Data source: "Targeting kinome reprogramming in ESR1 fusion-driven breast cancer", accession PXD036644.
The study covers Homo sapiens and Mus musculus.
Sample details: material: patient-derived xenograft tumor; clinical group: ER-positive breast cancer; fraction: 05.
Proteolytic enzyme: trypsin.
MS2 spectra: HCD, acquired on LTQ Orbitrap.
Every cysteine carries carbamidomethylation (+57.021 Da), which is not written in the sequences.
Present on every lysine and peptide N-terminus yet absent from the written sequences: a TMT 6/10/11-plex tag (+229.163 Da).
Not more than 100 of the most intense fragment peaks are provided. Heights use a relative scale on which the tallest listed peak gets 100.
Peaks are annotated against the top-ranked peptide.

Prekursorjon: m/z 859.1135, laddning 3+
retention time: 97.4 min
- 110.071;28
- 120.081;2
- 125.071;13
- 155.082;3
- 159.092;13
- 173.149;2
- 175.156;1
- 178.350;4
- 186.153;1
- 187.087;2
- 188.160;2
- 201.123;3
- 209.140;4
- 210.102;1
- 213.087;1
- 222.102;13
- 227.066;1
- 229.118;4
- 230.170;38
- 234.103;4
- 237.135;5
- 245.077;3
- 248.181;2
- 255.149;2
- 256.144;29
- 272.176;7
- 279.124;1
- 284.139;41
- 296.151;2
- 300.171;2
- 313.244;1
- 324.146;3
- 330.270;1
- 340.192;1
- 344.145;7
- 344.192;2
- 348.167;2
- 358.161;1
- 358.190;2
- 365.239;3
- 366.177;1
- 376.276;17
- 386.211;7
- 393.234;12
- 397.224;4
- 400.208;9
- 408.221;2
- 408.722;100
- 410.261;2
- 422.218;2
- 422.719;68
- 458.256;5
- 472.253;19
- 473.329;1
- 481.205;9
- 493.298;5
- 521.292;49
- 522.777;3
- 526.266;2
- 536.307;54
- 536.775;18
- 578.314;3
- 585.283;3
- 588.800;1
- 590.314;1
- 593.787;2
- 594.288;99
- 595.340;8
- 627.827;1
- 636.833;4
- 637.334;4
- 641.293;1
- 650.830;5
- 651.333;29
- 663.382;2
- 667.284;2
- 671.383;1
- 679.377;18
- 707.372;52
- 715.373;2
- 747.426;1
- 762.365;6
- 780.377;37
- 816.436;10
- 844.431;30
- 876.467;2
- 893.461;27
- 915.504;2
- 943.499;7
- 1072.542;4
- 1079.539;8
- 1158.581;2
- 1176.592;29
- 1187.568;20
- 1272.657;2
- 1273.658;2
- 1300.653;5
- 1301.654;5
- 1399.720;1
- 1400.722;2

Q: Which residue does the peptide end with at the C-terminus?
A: It is lysine (K).

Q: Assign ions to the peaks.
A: {"376.276": "y1 +K", "536.307": "y2 +C", "651.333": "y3 +D", "780.377": "y4 +E", "893.461": "y5 +I", "1079.539": "y6 +W", "1176.592": "y7 +P", "588.800": "y7(2+)", "393.234": "b1 +Y", "521.292": "b2 +Q", "707.372": "b3 +W", "844.431": "b4 +H", "422.719": "b4(2+)", "943.499": "b5 +V", "472.253": "b5(2+)", "1072.542": "b6 +E", "536.775": "b6(2+)", "1187.568": "b7 +D", "594.288": "b7(2+)", "1300.653": "b8 +L", "650.830": "b8(2+)", "1399.720": "b9 +V", "762.365": "y4-H2O", "1158.581": "y7-H2O", "585.283": "b7-H2O(2+)", "365.239": "a1", "493.298": "a2", "679.377": "a3", "816.436": "a4", "915.504": "a5", "1272.657": "a8", "201.123": "int(VE-CO)", "209.140": "int(HV-CO)", "227.066": "int(ED-H2O)", "229.118": "int(VE)", "237.135": "int(HV)", "245.077": "int(ED)", "256.144": "int(PW-CO)", "272.176": "int(WI-CO)", "284.139": "int(PW)", "296.151": "int(WH-CO)", "300.171": "int(WI)", "324.146": "int(WH)", "344.145": "int(VED)", "348.167": "int(HVE-H2O)", "358.161": "int(EDL)", "366.177": "int(HVE)", "397.224": "int(PWI)", "481.205": "int(HVED)", "526.266": "int(PWIE)", "641.293": "int(PWIED)", "110.071": "H immonium", "159.092": "W immonium", "230.170": "whole tag", "1273.658": "a8 iso1", "1301.654": "b8 iso1", "1400.722": "b9 iso1"}

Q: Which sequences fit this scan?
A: YQWHVEDLVPWIEDCK
Match probability: 0.90

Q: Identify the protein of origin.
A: Microtubule-actin cross-linking factor 1, isoforms 1/2/3/4/5 (MACF1, Q9UPN3, Homo sapiens), residues 4913 to 4928.

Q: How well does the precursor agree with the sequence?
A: The deviation from the calculated m/z of 859.1067 is +7.9 ppm.